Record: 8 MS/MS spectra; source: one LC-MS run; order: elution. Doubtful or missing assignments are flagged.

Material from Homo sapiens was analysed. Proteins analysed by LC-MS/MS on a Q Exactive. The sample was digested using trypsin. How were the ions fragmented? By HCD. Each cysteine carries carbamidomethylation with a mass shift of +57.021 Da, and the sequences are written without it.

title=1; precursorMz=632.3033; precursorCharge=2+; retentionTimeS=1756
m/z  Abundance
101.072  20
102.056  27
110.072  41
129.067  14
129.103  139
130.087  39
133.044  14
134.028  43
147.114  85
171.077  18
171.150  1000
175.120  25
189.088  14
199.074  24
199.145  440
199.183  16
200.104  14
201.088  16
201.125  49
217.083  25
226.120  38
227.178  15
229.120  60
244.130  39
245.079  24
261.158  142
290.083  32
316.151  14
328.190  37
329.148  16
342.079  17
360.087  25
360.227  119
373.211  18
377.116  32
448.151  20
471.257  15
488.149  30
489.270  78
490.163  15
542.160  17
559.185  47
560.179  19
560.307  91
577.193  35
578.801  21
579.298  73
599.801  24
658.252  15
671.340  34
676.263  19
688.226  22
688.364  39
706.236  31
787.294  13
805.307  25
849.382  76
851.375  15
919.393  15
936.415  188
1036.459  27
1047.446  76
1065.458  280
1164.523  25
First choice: VVESCQ[+0.9840]AEVNK
Probability: 99%
Formula: C51H86N14O21S | Protein's organism: Homo sapiens | Observed mass: 1262.592 Da | Residues the ladder does not order: C5-Q6
Ion assignments: 147.114 y1, 261.158 y2, 360.227 y3, 489.270 y4, 560.307 y5, 849.382 y7, 936.415 y8, 1065.458 y9, 1164.523 y10, 199.145 b2, 328.190 b3, 129.103 y1-H2O, 130.087 y1-NH3, 244.130 y2-NH3, 471.257 y4-H2O, 671.340 y6-H2O, 919.393 y8-NH3, 1047.446 y9-H2O, 171.150 a2, 189.088 internal ES-CO, 199.074 internal ES-H2O, 201.088 internal Q[+0.9840]A, 201.125 internal VE-CO, 217.083 internal ES, 229.120 internal VE, 290.083 internal CQ[+0.9840], 316.151 internal VES, 377.116 internal ESC, 448.151 internal SCQ[+0.9840]A, 490.163 internal CQ[+0.9840]AE, 102.056 immonium E, 133.044 immonium C(cam)

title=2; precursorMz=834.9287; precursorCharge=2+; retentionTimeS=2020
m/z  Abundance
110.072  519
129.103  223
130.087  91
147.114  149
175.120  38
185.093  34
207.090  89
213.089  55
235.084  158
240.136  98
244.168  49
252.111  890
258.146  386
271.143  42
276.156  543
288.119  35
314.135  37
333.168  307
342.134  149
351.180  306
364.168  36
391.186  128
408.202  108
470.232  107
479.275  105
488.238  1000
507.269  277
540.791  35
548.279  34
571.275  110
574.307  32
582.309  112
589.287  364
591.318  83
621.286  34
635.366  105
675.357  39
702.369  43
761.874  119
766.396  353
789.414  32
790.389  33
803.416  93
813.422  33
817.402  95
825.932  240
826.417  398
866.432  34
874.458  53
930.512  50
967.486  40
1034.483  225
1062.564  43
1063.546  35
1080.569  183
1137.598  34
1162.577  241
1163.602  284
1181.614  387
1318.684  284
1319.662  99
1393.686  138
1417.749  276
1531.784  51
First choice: HNVGVKCATITPDEK
Probability: 99%
Formula: C70H117N21O24S | Protein's organism: Homo sapiens | Observed mass: 1667.843 Da | Residues the ladder does not order: none
Ion assignments: 147.114 y1, 276.156 y2, 391.186 y3, 488.238 y4, 589.287 y5, 702.369 y6, 803.416 y7, 874.458 y8, 1034.483 y9, 1162.577 y10, 1318.684 y12, 1417.749 y13, 1531.784 y14, 766.396 y14 2+, 252.111 b2, 351.180 b3, 408.202 b4, 507.269 b5, 635.366 b6, 866.432 b8, 967.486 b9, 1080.569 b10, 540.791 b10 2+, 1181.614 b11, 591.318 b11 2+, 1393.686 b13, 761.874 b14 2+, 129.103 y1-H2O, 130.087 y1-NH3, 258.146 y2-H2O, 470.232 y4-H2O, 571.275 y5-H2O, 235.084 b2-NH3, 333.168 b3-H2O, 1062.564 b10-H2O, 1063.546 b10-NH3, 1163.602 b11-H2O, 582.309 b11-H2O 2+, 479.275 a5, 825.932 parent-H2O 2+, 826.417 parent-NH3 2+, 185.093 internal PD-CO, 213.089 internal PD, 271.143 internal NVG, 314.135 internal TPD, 342.134 internal PDE, 110.072 immonium H

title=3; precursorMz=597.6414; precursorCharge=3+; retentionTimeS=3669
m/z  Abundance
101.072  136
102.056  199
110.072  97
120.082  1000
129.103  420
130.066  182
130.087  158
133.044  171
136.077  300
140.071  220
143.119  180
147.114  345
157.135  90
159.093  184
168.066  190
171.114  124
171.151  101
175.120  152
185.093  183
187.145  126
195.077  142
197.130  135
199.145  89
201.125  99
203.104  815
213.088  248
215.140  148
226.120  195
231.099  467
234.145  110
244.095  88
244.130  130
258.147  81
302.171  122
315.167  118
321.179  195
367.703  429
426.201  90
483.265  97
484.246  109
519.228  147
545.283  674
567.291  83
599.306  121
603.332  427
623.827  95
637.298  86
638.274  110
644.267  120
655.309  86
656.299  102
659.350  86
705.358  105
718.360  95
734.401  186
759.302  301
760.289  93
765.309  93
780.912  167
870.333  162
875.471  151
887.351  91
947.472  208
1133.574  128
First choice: TQ[+0.9840]GSVALSVTQDPACKK
Probability: 99%
Formula: C74H127N21O28S | Protein's organism: Homo sapiens | Observed mass: 1789.902 Da | Residues the ladder does not order: T1-Q2, G3-V5, S8-V9, T10-Q11, P13-K16
Ion assignments: 147.114 y1, 603.332 y5, 302.171 y5 2+, 718.360 y6, 947.472 y8, 1133.574 y10, 567.291 y10 2+, 623.827 y11 2+, 659.350 y12 2+, 780.912 y15 2+, 231.099 b2, 129.103 y1-H2O, 130.087 y1-NH3, 213.088 b2-H2O, 203.104 a2, 226.120 internal GSV-H2O, 244.130 internal GSV, 258.147 internal SVA, 315.167 internal GSVA, 101.072 immonium Q, 133.044 immonium C(cam)

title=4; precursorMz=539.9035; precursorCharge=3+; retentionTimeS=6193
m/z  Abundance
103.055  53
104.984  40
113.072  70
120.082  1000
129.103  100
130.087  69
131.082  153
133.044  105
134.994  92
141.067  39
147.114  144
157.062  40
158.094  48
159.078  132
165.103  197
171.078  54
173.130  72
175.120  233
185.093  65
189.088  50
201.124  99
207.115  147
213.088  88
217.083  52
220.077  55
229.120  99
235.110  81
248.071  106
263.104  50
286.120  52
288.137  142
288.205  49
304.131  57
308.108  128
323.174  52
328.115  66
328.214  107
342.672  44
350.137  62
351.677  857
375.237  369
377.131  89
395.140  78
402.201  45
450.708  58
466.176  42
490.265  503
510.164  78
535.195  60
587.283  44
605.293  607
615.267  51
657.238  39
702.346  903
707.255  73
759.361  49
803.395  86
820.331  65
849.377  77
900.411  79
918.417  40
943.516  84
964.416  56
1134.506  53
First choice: GTFCSFDTPDDSIR
Probability: 99%
Formula: C68H100N18O26S | Protein's organism: Homo sapiens | Observed mass: 1616.689 Da | Residues the ladder does not order: G1-T2, F3-C4, S5-F6
Ion assignments: 175.120 y1, 288.205 y2, 375.237 y3, 490.265 y4, 605.293 y5, 702.346 y6, 351.677 y6 2+, 803.395 y7, 402.201 y7 2+, 918.417 y8, 159.078 b2, 466.176 b4, 158.094 y1-NH3, 587.283 y5-H2O, 342.672 y6-H2O 2+, 900.411 y8-H2O, 450.708 y8-H2O 2+, 1134.506 y10-H2O, 141.067 b2-H2O, 288.137 b3-H2O, 535.195 b5-H2O, 131.082 a2, 173.130 internal SI-CO, 185.093 internal PD-CO, 189.088 internal DT-CO, 201.124 internal SI, 207.115 internal SF-CO, 213.088 internal PD, 217.083 internal DT, 220.077 internal CS-CO, 235.110 internal SF, 248.071 internal CS, 263.104 internal FD, 308.108 internal FC, 328.115 internal PDD, 350.137 internal SFD, 377.131 internal FCS-H2O, 395.140 internal FCS, 120.082 immonium F, 133.044 immonium C(cam)

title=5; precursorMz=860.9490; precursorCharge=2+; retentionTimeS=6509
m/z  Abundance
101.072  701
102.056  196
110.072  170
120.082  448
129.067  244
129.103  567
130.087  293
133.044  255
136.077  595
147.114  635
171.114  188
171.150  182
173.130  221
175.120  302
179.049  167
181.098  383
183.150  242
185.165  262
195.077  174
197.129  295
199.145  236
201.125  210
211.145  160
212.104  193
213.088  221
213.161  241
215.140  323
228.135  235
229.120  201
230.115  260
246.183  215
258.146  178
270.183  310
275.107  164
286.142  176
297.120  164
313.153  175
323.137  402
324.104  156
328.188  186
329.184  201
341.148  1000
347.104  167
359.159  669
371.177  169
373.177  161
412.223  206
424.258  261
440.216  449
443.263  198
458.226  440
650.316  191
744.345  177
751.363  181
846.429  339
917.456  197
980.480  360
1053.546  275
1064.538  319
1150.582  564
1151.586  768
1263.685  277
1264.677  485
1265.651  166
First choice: QTQ[+0.9840]VLGLTQTCETLK
Probability: 95%
Formula: C72H125N19O27S | Protein's organism: Homo sapiens | Observed mass: 1719.883 Da | Residues the ladder does not order: Q1-T2, G6-L7, C11-L14
Ion assignments: 147.114 y1, 650.316 y5, 751.363 y6, 440.216 y7 2+, 980.480 y8, 1150.582 y10, 1263.685 y11, 230.115 b2, 359.159 b3, 458.226 b4, 129.103 y1-H2O, 130.087 y1-NH3, 212.104 b2-H2O, 213.088 b2-NH3, 341.148 b3-H2O, 101.072 a1, 270.183 internal VLG, 102.056 immonium E, 133.044 immonium C(cam), 1151.586 y10 isotope

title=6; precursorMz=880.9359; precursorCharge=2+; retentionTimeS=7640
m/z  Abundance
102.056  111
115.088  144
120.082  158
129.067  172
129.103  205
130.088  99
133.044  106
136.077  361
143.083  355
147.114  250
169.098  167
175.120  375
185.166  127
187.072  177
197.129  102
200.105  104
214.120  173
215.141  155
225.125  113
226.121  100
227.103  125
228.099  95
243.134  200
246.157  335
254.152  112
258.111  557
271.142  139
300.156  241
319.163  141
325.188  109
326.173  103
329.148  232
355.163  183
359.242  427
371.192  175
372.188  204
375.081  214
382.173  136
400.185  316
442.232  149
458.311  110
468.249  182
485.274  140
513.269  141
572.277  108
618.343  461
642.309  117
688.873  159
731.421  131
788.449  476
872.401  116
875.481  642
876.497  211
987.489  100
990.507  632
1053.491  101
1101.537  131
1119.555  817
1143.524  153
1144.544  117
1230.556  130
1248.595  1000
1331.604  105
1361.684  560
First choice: AAAGELQ[+0.9840]EDSGLCVLAR
Probability: 99%
Formula: C72H121N21O28S | Protein's organism: Homo sapiens | Observed mass: 1759.857 Da | Residues the ladder does not order: none
Ion assignments: 175.120 y1, 246.157 y2, 359.242 y3, 458.311 y4, 618.343 y5, 731.421 y6, 788.449 y7, 875.481 y8, 990.507 y9, 1119.555 y10, 1248.595 y11, 1361.684 y12, 143.083 b2, 214.120 b3, 271.142 b4, 400.185 b5, 513.269 b6, 642.309 b7, 1143.524 b12, 1101.537 y10-H2O, 382.173 b5-H2O, 115.088 a2, 372.188 a5, 485.274 a6, 129.067 internal AG, 187.072 internal GE, 200.105 internal AAG, 215.141 internal EL-CO, 225.125 internal EL-H2O, 243.134 internal EL, 258.111 internal AGE, 300.156 internal GEL, 329.148 internal AAGE, 371.192 internal AGEL, 102.056 immonium E, 133.044 immonium C(cam)

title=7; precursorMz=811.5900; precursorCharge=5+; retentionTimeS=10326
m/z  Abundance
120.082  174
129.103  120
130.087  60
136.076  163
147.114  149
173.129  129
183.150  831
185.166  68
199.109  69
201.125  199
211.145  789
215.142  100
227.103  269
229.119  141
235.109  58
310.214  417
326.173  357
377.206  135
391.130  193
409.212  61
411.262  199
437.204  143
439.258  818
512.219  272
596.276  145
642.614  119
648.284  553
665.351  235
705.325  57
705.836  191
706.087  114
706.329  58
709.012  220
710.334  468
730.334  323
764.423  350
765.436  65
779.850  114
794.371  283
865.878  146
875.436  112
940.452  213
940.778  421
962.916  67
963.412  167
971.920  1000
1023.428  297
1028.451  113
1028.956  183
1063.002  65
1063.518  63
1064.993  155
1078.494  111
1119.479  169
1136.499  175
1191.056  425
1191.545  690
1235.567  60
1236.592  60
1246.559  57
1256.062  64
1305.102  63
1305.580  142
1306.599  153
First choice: YASICQQN[+0.9840]GLVPIVEPEVIPDGDHDLEHCQYVTEK
Probability: 55%
Alternative assignments: YASICQ[+0.9840]QNGLVPIVEPEVIPDGDHDLEHCQYVTEK (15%); YASICQQ[+0.9840]NGLVPIVEPEVIPDGDHDLEHCQYVTEK (15%)
These differ only in where the modification sits.
Protein's organism: Homo sapiens | Observed mass: 4052.914 Da
Ion assignments, taking the likeliest candidate: 147.114 y1, 377.206 y3, 1306.599 y10, 779.850 y12 2+, 865.878 y14 2+, 971.920 y16 2+, 648.284 y16 3+, 1028.451 y17 2+, 1191.056 y20 2+, 794.371 y20 3+, 1305.102 y22 2+, 940.452 y24 3+, 235.109 b2, 1023.428 b9, 1136.499 b10, 1235.567 b11, 129.103 y1-H2O, 130.087 y1-NH3, 962.916 y16-H2O 2+, 963.412 y16-NH3 2+, 1246.559 y21-H2O 2+, 1119.479 b10-NH3, 310.214 internal LVP, 326.173 internal VEP, 439.258 internal PIVE, 665.351 internal PIVEPE, 136.076 immonium Y, 1028.956 y17 2+ isotope

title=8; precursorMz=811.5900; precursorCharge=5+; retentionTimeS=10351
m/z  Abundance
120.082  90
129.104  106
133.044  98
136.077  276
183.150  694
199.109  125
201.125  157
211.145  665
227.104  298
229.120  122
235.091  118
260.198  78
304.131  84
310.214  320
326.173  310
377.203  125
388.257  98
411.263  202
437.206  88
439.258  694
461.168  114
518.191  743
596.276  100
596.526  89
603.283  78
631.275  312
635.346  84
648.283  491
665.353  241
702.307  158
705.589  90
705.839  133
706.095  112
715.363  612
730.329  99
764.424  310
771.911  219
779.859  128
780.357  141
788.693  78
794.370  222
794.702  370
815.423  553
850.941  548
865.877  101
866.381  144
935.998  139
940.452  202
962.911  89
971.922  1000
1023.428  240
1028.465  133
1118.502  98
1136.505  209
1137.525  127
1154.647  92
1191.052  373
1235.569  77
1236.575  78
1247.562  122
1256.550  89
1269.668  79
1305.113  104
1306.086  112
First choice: YASICQQN[+0.9840]GLVPIVEPEVIPDGDHDLEHCQYVTEK
Probability: 65%
Alternative assignments: YASICQ[+0.9840]QNGLVPIVEPEVIPDGDHDLEHCQYVTEK (10%); YASICQQ[+0.9840]NGLVPIVEPEVIPDGDHDLEHCQYVTEK (10%)
These differ only in where the modification sits.
Protein's organism: Homo sapiens | Observed mass: 4052.914 Da
Ion assignments, taking the likeliest candidate: 377.203 y3, 779.859 y12 2+, 865.877 y14 2+, 971.922 y16 2+, 648.283 y16 3+, 1028.465 y17 2+, 1191.052 y20 2+, 794.370 y20 3+, 1305.113 y22 2+, 940.452 y24 3+, 1023.428 b9, 1136.505 b10, 1235.569 b11, 129.104 y1-H2O, 962.911 y16-H2O 2+, 304.131 b3-H2O, 1118.502 b10-H2O, 310.214 internal LVP, 326.173 internal VEP, 439.258 internal PIVE, 665.353 internal PIVEPE, 133.044 immonium C(cam), 136.077 immonium Y, 780.357 y12 2+ isotope, 794.702 y20 3+ isotope, 866.381 y14 2+ isotope, 1236.575 b11 isotope